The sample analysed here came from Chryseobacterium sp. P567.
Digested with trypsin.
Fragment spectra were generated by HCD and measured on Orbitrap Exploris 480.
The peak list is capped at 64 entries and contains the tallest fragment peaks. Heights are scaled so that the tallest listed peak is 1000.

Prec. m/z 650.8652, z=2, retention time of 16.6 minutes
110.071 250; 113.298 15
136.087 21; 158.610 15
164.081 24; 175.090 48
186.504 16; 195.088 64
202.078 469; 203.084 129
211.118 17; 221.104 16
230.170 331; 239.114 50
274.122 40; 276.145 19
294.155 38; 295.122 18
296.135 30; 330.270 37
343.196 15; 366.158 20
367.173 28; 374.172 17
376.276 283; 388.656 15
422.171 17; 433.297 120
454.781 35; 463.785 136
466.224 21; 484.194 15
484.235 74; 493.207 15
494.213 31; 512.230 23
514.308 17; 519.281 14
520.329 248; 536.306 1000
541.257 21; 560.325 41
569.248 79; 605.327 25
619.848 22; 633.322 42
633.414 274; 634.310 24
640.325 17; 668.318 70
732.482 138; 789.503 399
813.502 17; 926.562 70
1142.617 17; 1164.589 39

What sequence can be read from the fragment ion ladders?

The uncharged mass of the precursor at m/z 650.8652 (2+) is 1299.716 Da.

y-ion series, C-terminus onward, starting at 19.018 (water plus a proton):
y1 376.276: +357.258 = K(+229.16)
y2 433.297: +57.021 = G
y3 520.329: +87.032 = S
y4 633.414: +113.085 = L/I
y5 732.482: +99.068 = V
y6 789.503: +57.021 = G
y7 926.562: +137.059 = H
Gap between the last y ion and the whole peptide (MH+): 374.16 = a gap, left open

Start at 1.007 (a proton) and follow the b series from the N-terminus:
b2 203.084: +202.077 = a mass that would fit A + M, or D + S, or T + T
b3 274.122: +71.038 = A
b5 512.230: +238.108 = a mass that would fit H + T
b6 569.248: +57.018 = G
b7 668.318: +99.070 = V

From b 274.122, y 926.562 and the neutral mass: 101.05 = T

Together the steps give [202.077]ATHGVLSGK(tmt), with each open stretch written as its mass. L = Leu or Ile.

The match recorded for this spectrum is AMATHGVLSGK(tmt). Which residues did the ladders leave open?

AM accounts for the 202.077 gap (calc. 202.078).
The whole peptide comes to 1299.717 Da, against 1299.716 measured.

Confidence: 99%
Peak identities:
110.071  H immonium
175.090  a2
195.088  HG internal
203.084  b2
211.118  TH-CO internal
221.104  TH-H2O internal
230.170  cleaved tag
239.114  TH internal
274.122  b3
294.155  HGV internal
296.135  THG internal
367.173  ATHG internal
376.276  y1
433.297  y2
454.781  y7-H2O++
463.785  y7++
484.235  a5
494.213  b5-H2O
512.230  b5
514.308  y8++
520.329  y3
541.257  a6
569.248  b6
633.414  y4
640.325  a7
668.318  b7
732.482  y5
789.503  y6
926.562  y7